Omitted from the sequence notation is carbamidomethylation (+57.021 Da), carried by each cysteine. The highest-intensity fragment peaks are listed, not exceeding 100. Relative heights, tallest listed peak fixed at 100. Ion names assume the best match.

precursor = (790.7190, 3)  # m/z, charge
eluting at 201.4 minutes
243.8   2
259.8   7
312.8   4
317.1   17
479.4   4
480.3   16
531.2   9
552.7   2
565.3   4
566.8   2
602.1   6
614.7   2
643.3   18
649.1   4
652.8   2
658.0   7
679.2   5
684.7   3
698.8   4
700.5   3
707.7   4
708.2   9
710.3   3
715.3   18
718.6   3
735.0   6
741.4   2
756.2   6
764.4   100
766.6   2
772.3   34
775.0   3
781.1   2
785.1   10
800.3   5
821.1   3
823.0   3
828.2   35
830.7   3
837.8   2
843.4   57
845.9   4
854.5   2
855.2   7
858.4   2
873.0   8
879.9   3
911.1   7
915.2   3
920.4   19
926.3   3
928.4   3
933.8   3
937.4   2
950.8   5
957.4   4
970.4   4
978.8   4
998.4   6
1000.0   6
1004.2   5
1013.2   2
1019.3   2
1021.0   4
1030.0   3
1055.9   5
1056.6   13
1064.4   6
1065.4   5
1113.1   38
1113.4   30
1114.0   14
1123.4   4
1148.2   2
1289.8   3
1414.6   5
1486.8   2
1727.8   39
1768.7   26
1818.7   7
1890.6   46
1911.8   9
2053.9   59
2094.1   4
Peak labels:
  317.1 y3
  480.3 y4
  643.3 y5
  772.3 y6
  658.0 y11 2+
  828.2 y14 2+
  1768.7 y15
  920.4 y16 2+
  998.4 y18 2+
  531.2 b5
  602.1 b6
  715.3 b7
  957.4 b9
  1056.6 b10
  1414.6 b13
  708.2 b13 2+
  1727.8 b16
  2053.9 b18
  1055.9 b19 2+
  764.4 y13 2+ or b14 2+
  843.4 y7 or b8
ID: GWMGVAIQNVTEQLAEYYGIK (prob. 99%)
Cleavages seen: 12 of 20; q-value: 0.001; From protein: Probable periplasmic serine endoprotease DegP-like (degP, K0NJQ0); Position in protein: 269-289; Taxon: Desulfobacula toluolica; Residues the ladder does not order: G1-M3, G4-V5, Q8-N9, T11-Q13, L14-A15, I20-K21

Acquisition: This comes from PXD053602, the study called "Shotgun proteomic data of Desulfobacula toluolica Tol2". Taxon: Desulfobacula toluolica Tol2. Protein cleavage by trypsin. Acquired on Bruker Daltonics amaZon series. Fragment masses are of low resolution, good to about 0.5 m/z.